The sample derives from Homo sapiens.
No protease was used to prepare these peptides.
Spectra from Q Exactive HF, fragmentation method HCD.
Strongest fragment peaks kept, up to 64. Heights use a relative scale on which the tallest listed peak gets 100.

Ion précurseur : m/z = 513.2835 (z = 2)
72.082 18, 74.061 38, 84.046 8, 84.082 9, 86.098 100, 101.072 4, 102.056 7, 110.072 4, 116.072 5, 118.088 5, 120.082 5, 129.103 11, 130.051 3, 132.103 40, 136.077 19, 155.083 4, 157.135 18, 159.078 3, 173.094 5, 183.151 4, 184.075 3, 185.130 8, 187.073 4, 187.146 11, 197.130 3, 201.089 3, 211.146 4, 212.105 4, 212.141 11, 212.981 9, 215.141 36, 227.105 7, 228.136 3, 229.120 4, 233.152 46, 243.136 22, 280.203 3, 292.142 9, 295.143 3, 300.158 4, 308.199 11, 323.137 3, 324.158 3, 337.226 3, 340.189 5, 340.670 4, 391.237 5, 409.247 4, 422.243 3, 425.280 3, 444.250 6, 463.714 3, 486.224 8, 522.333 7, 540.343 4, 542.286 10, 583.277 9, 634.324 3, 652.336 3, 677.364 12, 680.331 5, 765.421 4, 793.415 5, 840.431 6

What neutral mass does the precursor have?
1024.552 Da, found by subtracting 1.00728 from the m/z and multiplying the difference by 2.

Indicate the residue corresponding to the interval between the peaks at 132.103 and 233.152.
Gap 101.049: threonine (T), residue mass 101.048.

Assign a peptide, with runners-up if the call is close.
LEEGGPPLTL
Estimated confidence: 0.99

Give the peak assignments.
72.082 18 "?", 74.061 38 "imm. T", 84.046 8 "imm. E-H2O", 84.082 9 "?", 86.098 100 "imm. L/I", 101.072 4 "?", 102.056 7 "imm. E", 110.072 4 "?", 116.072 5 "?", 118.088 5 "?", 120.082 5 "?", 129.103 11 "?", 130.051 3 "?", 132.103 40 "y1+", 136.077 19 "?", 155.083 4 "internal GP", 157.135 18 "?", 159.078 3 "internal EG-CO", 173.094 5 "?", 183.151 4 "internal PL-CO", 184.075 3 "?", 185.130 8 "?", 187.073 4 "internal EG", 187.146 11 "?", 197.130 3 "?", 201.089 3 "?", 211.146 4 "internal PL", 212.105 4 "internal GGP", 212.141 11 "?", 212.981 9 "?", 215.141 36 "a2+", 227.105 7 "?", 228.136 3 "?", 229.120 4 "?", 233.152 46 "y2+", 243.136 22 "b2+", 280.203 3 "?", 292.142 9 "?", 295.143 3 "?", 300.158 4 "?", 308.199 11 "internal PPL", 323.137 3 "?", 324.158 3 "?", 337.226 3 "?", 340.189 5 "?", 340.670 4 "?", 391.237 5 "?", 409.247 4 "internal PPLT", 422.243 3 "?", 425.280 3 "y4-H2O+", 444.250 6 "?", 463.714 3 "?", 486.224 8 "b5+", 522.333 7 "y5-H2O+", 540.343 4 "y5+", 542.286 10 "?", 583.277 9 "b6+", 634.324 3 "?", 652.336 3 "a7+", 677.364 12 "?", 680.331 5 "b7+", 765.421 4 "y8-H2O+", 793.415 5 "b8+", 840.431 6 "?"

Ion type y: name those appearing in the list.
y1, y2 and y5.

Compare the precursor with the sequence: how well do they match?
+8.2 ppm, based on a calculated m/z of 513.2793.